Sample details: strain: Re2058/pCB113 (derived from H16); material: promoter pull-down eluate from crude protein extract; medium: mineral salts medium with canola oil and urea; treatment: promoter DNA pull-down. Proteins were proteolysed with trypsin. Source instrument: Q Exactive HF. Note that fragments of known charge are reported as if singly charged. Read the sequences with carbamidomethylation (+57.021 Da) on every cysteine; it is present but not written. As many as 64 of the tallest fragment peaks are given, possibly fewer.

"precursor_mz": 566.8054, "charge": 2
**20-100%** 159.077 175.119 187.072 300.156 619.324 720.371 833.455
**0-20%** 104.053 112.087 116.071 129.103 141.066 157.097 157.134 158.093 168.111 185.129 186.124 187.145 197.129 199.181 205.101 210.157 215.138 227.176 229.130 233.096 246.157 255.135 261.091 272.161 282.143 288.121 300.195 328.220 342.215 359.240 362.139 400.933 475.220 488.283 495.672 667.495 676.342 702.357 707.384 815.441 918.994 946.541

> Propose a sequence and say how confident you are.
DALLTMELAR
Probability: 0.99
Not ruled out: -

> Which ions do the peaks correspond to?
{"imm(M)": 104.05, "imm(R-NH3)": 112.09, "int(AL-CO)": 157.13, "y1-NH3": 158.09, "a2": 159.08, "y1": 175.12, "int(AL)": 185.13, "b2": 187.07, "int(LT-CO)": 187.15, "int(LT-H2O)": 197.13, "int(LL-CO)": 199.18, "int(TM-CO)": 205.10, "int(LT)": 215.14, "int(LL)": 227.18, "y2-NH3": 229.13, "int(TM)": 233.10, "y2": 246.16, "int(ME)": 261.09, "a3": 272.16, "b3-H2O": 282.14, "b3": 300.16, "y3-NH3": 342.22, "y3": 359.24, "int(TME)": 362.14, "int(LTME)": 475.22, "y4": 488.28, "y5": 619.32, "y6-H2O": 702.36, "y6": 720.37, "y7-H2O": 815.44, "y7": 833.46, "y8": 946.54}

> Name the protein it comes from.
Transcription termination/antitermination protein NusA (nusA, Q0K9B8), residues 414 to 423.

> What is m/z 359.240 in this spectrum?
m/z 359.240 corresponds to y3, i.e. the last 3 residues (LAR), charge 1+.

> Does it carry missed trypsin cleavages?
Zero missed sites.